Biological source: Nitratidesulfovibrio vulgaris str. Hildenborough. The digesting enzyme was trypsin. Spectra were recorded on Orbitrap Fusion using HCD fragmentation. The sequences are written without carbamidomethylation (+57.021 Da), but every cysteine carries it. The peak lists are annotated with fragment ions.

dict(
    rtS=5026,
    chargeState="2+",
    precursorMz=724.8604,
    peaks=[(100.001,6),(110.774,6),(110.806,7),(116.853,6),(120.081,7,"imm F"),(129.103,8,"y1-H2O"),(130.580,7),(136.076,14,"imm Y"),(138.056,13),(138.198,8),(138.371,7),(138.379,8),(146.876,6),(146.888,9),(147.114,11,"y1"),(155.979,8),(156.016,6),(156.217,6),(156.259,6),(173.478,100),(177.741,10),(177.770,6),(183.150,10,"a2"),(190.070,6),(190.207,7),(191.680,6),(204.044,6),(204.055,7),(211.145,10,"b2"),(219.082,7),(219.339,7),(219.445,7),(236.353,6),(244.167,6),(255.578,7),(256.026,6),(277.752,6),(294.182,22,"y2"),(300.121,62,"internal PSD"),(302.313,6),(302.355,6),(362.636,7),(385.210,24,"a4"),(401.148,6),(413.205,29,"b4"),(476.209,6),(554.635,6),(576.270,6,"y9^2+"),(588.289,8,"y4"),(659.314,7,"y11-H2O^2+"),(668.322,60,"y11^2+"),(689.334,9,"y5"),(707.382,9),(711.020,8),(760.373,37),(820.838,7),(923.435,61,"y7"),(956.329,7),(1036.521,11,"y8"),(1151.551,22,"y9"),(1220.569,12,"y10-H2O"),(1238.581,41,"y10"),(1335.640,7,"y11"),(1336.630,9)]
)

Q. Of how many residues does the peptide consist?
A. 12 residues in total.

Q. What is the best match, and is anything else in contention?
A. IPSDIYATYMFK (prob. 0.99)

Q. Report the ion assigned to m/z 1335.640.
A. Peak at m/z 1335.640, assigned y11: the last 11 residues (PSDIYATYMFK), charge 1+.

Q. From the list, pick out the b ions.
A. b2 and b4.

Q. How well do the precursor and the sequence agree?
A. Calc. m/z 724.8601, error +0.4 ppm.

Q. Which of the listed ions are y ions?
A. y1, y2, y4, y5, y7, y8, y9, y10 and y11.